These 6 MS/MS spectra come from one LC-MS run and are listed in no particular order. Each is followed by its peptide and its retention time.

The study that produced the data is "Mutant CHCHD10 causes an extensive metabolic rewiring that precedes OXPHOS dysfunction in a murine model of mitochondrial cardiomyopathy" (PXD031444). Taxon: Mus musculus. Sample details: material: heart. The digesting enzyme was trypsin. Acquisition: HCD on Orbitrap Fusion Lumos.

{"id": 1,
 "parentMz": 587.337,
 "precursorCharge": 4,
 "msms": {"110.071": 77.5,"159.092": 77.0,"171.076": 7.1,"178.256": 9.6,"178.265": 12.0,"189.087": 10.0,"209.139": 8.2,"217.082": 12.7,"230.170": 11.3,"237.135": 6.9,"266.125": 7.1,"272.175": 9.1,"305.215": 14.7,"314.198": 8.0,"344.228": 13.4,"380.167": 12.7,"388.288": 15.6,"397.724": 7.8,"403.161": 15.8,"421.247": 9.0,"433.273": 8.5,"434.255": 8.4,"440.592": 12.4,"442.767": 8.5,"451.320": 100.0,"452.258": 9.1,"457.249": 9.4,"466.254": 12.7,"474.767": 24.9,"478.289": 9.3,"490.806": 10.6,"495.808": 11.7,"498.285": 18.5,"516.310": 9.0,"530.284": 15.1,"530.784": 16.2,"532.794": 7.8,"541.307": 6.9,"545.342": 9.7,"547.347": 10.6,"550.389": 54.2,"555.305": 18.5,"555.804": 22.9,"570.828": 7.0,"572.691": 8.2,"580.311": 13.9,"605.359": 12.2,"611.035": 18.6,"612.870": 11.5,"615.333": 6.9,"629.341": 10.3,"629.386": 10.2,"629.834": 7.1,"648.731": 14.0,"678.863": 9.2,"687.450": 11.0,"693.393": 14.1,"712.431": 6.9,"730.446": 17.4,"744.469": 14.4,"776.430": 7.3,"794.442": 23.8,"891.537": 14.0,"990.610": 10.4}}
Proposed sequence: TDWLDGK[TMTpro]HVVFGHVK[TMTpro]
ID confidence: 0.99
Identified fragments: 110.071 immonium H | 159.092 immonium W | 189.087 a2 | 209.139 HV-CO internal | 217.082 b2 | 237.135 HV internal | 305.215 intact tag | 344.228 y3 2+ | 403.161 b3 | 451.320 y1 | 495.808 y6 2+ | 545.342 y7 2+ | 550.389 y2 | 572.691 y10 3+ | 605.359 y8-NH3 2+ | 611.035 y11 3+ | 648.731 y12 3+ | 678.863 b9 2+ | 687.450 y3 | 744.469 y4 | 891.537 y5 | 990.610 y6
Retention time: 57.9 min

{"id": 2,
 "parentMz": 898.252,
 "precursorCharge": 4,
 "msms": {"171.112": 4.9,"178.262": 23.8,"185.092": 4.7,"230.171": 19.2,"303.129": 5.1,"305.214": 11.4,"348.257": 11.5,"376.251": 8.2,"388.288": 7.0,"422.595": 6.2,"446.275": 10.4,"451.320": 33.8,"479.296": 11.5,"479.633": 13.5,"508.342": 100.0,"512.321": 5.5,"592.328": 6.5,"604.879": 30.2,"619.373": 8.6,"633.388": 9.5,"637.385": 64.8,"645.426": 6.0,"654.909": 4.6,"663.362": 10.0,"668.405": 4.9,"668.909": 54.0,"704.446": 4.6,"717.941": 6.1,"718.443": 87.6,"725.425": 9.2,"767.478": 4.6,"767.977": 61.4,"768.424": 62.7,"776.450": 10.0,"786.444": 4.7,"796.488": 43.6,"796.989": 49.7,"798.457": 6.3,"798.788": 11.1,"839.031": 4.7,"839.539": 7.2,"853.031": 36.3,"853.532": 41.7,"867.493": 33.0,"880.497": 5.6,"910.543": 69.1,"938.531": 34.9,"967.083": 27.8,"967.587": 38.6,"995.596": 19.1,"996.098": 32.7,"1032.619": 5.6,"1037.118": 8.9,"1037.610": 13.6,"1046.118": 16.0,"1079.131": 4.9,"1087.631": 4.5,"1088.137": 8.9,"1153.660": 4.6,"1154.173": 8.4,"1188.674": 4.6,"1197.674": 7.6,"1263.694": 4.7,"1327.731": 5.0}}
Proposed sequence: [TMTpro]-ASEAIK[TMTpro]GAVVGIDLGTTNSC[Carbamidomethyl]VAVMEGK[TMTpro]
ID confidence: 0.99
Identified fragments: 171.112 AV internal | 303.129 TNS internal | 305.214 intact tag | 348.257 a1 | 376.251 b1 | 451.320 y1 | 508.342 y2 | 592.328 b3 | 604.879 b6 2+ | 619.373 y3-H2O | 633.388 b7 2+ | 637.385 y3 | 663.362 b4 | 668.909 b8 2+ | 718.443 b9 2+ | 767.977 b10 2+ | 768.424 y4 | 776.450 b5 | 796.488 b11 2+ | 796.989 b11 2+ M+1 | 853.031 b12 2+ | 853.532 b12 2+ M+1 | 867.493 y5 | 910.543 b13 2+ | 938.531 y6 | 967.083 b14 2+ | 967.587 b14 2+ M+1 | 995.596 b15 2+ | 996.098 b15 2+ M+1 | 1037.118 b16-H2O 2+ | 1046.118 b16 2+ | 1087.631 b17-H2O 2+ | 1088.137 b17-NH3 2+ | 1153.660 b18 2+ | 1188.674 b19-NH3 2+
Retention time: 87.4 min

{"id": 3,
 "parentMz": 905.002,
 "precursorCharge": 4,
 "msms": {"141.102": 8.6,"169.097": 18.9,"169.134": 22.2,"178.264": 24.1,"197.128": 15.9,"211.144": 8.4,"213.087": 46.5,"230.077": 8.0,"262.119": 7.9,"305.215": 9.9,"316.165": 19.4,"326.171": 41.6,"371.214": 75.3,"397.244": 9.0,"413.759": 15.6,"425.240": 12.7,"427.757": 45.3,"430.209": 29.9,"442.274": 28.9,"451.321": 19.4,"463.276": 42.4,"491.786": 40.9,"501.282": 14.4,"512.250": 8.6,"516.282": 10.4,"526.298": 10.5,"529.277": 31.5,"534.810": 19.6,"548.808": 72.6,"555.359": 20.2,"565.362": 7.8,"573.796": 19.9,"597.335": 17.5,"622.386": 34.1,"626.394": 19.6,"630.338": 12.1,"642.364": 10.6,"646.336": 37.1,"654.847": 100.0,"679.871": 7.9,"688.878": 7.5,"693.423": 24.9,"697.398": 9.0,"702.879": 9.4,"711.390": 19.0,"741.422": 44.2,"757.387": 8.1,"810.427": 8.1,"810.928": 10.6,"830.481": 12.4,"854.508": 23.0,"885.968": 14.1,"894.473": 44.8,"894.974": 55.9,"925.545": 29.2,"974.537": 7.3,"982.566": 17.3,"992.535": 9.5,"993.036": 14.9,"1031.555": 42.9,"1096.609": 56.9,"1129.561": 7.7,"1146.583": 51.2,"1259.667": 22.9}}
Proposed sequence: [TMTpro]-HIADLAGNPDLVLPVPAFNVIN[Deamidated]GGSHAGNK[TMTpro]
ID confidence: 0.99
Identified fragments: 141.102 PA-CO internal | 169.097 PA internal | 169.134 PV-CO internal | 197.128 PV internal | 211.144 LP internal | 213.087 PD internal | 230.077 N[Deamidated]GG internal | 262.119 FN internal | 305.215 intact tag | 316.165 PAF internal | 326.171 PDL internal | 371.214 b4 2+ | 425.240 PDLV internal | 427.757 b5 2+ | 430.209 PAFN internal | 442.274 b1 | 451.321 y1 | 463.276 b6 2+ | 491.786 b7 2+ | 516.282 y8 2+ | 529.277 PAFNV internal | 548.808 b8 2+ | 555.359 b2 | 565.362 y2 | 573.796 y9 2+ | 597.335 b9 2+ | 622.386 y3 | 626.394 b3 | 630.338 y10 2+ | 642.364 PAFNVI internal | 646.336 b10-NH3 2+ | 654.847 b10 2+ | 679.871 y11 2+ | 693.423 y4 | 702.879 b11-NH3 2+ | 711.390 b11 2+ | 741.422 b4 | 810.427 y13 2+ | 810.928 y13 2+ M+1 | 830.481 y5 | 854.508 b5 | 894.473 y15 2+ | 894.974 y15 2+ M+1 | 925.545 b6 | 974.537 y7 | 982.566 b7 | 992.535 y17 2+ | 993.036 y17 2+ M+1 | 1031.555 y8 | 1096.609 b8 | 1129.561 y9-NH3 | 1146.583 y9 | 1259.667 y10
Retention time: 92.6 min

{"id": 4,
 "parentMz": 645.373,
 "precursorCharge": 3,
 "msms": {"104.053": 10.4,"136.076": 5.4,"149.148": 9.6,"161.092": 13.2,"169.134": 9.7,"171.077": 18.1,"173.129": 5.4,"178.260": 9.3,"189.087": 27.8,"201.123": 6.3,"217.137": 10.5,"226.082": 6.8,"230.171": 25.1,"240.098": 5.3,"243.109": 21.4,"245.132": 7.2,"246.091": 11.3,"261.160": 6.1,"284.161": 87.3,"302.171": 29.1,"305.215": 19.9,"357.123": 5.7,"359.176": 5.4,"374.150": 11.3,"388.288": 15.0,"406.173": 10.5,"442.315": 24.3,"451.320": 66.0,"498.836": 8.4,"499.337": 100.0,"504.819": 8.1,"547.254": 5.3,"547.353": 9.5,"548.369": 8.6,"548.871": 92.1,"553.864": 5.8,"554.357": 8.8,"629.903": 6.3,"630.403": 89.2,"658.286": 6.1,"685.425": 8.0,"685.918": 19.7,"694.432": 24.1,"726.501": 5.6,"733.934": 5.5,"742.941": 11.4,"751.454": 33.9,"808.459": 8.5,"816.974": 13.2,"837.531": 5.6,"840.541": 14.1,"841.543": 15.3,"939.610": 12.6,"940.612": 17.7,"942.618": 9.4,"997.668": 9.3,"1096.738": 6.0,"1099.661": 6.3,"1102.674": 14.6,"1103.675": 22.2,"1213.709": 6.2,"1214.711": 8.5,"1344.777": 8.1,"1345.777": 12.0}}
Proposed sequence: TSLMNQYVNK[TMTpro]K[TMTpro]
ID confidence: 0.99
Identified fragments: 104.053 immonium M | 136.076 immonium Y | 161.092 a2 | 171.077 b2-H2O | 173.129 SL-CO internal | 189.087 b2 | 201.123 SL internal | 217.137 LM-CO internal | 243.109 NQ internal | 245.132 LM internal | 246.091 MN internal | 284.161 b3-H2O | 302.171 b3 | 305.215 intact tag | 359.176 LMN internal | 374.150 MNQ internal | 406.173 NQY internal | 442.315 y2 2+ | 451.320 y1 | 499.337 y3 2+ | 547.254 b5 | 547.353 NK[TMTpro] internal | 548.871 y4 2+ | 630.403 y5 2+ | 658.286 b6-NH3 | 685.918 y6-NH3 2+ | 694.432 y6 2+ | 742.941 y7-NH3 2+ | 751.454 y7 2+ | 808.459 y8-NH3 2+ | 816.974 y8 2+ | 997.668 y3 | 1096.738 y4
Retention time: 43.9 min

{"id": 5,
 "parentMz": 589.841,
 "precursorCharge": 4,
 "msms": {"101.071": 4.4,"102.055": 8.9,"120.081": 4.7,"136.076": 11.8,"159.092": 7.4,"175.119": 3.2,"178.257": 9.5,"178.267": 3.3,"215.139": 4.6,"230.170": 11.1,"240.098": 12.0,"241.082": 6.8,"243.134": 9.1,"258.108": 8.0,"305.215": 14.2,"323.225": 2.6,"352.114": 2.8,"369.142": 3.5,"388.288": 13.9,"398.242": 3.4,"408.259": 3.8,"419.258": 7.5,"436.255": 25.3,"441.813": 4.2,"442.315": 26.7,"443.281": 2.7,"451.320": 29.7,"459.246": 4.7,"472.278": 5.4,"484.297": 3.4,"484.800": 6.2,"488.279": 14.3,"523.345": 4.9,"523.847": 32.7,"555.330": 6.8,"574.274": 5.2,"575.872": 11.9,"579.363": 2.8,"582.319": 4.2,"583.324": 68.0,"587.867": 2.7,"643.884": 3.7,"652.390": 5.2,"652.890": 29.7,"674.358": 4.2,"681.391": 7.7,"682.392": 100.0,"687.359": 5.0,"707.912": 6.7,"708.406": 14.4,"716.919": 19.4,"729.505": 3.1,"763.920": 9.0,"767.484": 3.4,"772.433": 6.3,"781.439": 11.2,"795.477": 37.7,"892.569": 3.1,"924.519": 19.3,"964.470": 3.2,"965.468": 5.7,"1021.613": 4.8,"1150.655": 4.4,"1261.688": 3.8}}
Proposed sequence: [TMTpro]-MFVLEQEEYK[TMTpro]K[TMTpro]
ID confidence: 0.99
Identified fragments: 101.071 immonium Q | 102.055 immonium E | 120.081 immonium F | 136.076 immonium Y | 215.139 LE-CO internal | 240.098 EQ-H2O internal | 243.134 LE internal | 258.108 EQ internal | 305.215 intact tag | 408.259 a1 | 436.255 b1 | 442.315 y2 2+ | 451.320 y1 | 523.847 y3 2+ | 555.330 a2 | 579.363 y4-H2O 2+ | 583.324 b2 | 643.884 y5-H2O 2+ | 652.890 y5 2+ | 682.392 b3 | 707.912 y6-H2O 2+ | 708.406 y6-NH3 2+ | 716.919 y6 2+ | 767.484 a4 | 772.433 y7-H2O 2+ | 781.439 y7 2+ | 795.477 b4 | 924.519 b5
Retention time: 67.7 min

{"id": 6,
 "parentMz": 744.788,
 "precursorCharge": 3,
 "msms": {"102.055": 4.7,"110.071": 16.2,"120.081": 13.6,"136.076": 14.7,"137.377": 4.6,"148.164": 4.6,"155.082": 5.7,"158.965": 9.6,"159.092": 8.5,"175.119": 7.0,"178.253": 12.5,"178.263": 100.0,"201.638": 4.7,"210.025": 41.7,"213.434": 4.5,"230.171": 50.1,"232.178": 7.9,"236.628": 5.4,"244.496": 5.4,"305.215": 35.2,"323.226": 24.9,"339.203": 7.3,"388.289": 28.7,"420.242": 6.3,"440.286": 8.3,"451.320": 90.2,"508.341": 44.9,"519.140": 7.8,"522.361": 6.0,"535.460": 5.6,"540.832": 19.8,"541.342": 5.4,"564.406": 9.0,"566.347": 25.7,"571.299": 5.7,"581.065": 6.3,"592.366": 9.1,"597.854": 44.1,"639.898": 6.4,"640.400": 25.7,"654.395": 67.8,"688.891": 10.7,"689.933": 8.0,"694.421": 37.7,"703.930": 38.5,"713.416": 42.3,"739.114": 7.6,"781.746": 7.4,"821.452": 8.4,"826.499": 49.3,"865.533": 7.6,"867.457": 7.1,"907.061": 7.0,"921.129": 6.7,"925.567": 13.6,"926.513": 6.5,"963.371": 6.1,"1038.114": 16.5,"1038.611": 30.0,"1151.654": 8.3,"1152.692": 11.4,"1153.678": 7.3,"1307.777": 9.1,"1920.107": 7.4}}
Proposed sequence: [TMTpro]-DK[TMTpro]LN[Deamidated]NLVLFDK[TMTpro]
ID confidence: 0.95
Identified fragments: 120.081 immonium F | 305.215 intact tag | 420.242 b1 | 440.286 NLVL internal | 451.320 y1 | 540.832 b4 2+ | 566.347 y2 | 597.854 b5 2+ | 654.395 b6 2+ | 703.930 b7 2+ | 713.416 y3 | 739.114 prec-NH3 3+ | 826.499 y4 | 907.061 y10 2+ | 925.567 y5 | 1152.692 y7 | 1307.777 b6
Retention time: 82.2 min